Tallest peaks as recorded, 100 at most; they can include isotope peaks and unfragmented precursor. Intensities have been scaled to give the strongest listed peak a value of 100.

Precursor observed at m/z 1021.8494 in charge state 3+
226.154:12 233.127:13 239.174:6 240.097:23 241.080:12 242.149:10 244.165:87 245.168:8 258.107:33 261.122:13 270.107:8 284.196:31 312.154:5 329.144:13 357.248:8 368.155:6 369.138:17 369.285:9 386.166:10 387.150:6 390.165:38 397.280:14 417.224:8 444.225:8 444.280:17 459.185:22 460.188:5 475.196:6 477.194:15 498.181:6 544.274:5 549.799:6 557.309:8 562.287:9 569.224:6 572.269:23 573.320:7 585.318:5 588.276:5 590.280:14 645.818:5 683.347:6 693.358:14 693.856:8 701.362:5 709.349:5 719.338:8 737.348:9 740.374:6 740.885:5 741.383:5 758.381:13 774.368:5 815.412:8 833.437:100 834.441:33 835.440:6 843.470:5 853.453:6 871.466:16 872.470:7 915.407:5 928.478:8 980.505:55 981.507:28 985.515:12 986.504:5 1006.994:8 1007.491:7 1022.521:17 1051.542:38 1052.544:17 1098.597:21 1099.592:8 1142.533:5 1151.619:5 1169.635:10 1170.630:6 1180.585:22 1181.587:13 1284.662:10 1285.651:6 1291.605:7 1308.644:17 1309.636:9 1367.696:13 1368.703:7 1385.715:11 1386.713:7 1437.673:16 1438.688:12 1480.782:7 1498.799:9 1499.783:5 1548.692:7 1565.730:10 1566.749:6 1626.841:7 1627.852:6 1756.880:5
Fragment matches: y2 +PK at 244.17; y3 +I at 357.25; y4 +S at 444.28; y5 +E at 573.32; y7 +PY at 833.44; y7(2+) at 417.22; y8 +F at 980.51; y9 +A at 1051.54; y10 +E at 1180.59; y11 +Q at 1308.64; y12 +E at 1437.67; y12(2+) at 719.34; y13 +Q at 1565.73; b3 +IGI at 284.20; b4 +I at 397.28; b5 +C(cam) at 557.31; b7 +GS at 701.36; b8 +G at 758.38; b9 +L at 871.47; b10 +G at 928.48; b11 +G at 985.52; b12 +L at 1098.60; b13 +A at 1169.64; b14 +D at 1284.66; b15 +T at 1385.72; b16 +L at 1498.80; b17 +Q at 1626.84; y2-18 at 226.15; y11-17 at 1291.61; y11-18(2+) at 645.82; y13-17 at 1548.69; y13-18(2+) at 774.37; b7-18 at 683.35; b8-18 at 740.37; b9-18 at 853.45; b13-18 at 1151.62; b15-18 at 1367.70; b16-18 at 1480.78; a4 at 369.29; a9 at 843.47; int. PY-28 at 233.13; int. QE-18 at 240.10; int. LQ at 242.15; int. QE at 258.11; int. PY at 261.12; int. QEA at 329.14; int. QEQ-18 at 368.16; int. EQE-18 at 369.14; int. QEQ at 386.17; int. EQE at 387.15; int. PYE at 390.17; int. GIIC(cam) at 444.23; int. PYES at 477.19; int. PYESI at 590.28; y2 13C at 245.17; b8-18 13C at 741.38; y7 13C at 834.44; y7 13C2 at 835.44; b9 13C at 872.47; y8 13C at 981.51; y9 13C at 1052.54; b12 13C at 1099.59; b13 13C at 1170.63; y10 13C at 1181.59; y11 13C at 1309.64; b15-18 13C at 1368.70; b15 13C at 1386.71; y12 13C at 1438.69; b17 13C at 1627.85
Rank 1: IGIIC(cam)GSGLGGLADTLQEQEAFPYESIPK
ID confidence: 0.99
Could also be: none
Modifications: carbamidomethylation on C5 | Calculated monoisotopic mass: 3062.5271 Da | Intensity explained: 81% | Bonds covered: 23 of 28 | Source protein: Purine nucleoside phosphorylase (TRIADDRAFT_55525, B3RV48) | Position in protein: 30-58 | Observed mass: 3062.526 Da | Residues whose order the peaks leave open: I1-I3, G6-S7, P23-Y24, P28-K29

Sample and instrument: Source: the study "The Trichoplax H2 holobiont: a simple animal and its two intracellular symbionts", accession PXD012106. This one is from Trichoplax sp. H2. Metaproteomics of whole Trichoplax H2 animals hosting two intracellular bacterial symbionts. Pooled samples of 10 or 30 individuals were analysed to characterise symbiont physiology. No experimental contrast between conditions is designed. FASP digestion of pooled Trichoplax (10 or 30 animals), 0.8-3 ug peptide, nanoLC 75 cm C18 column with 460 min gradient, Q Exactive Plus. Protein cleavage by trypsin. MS2 fragmentation method: HCD.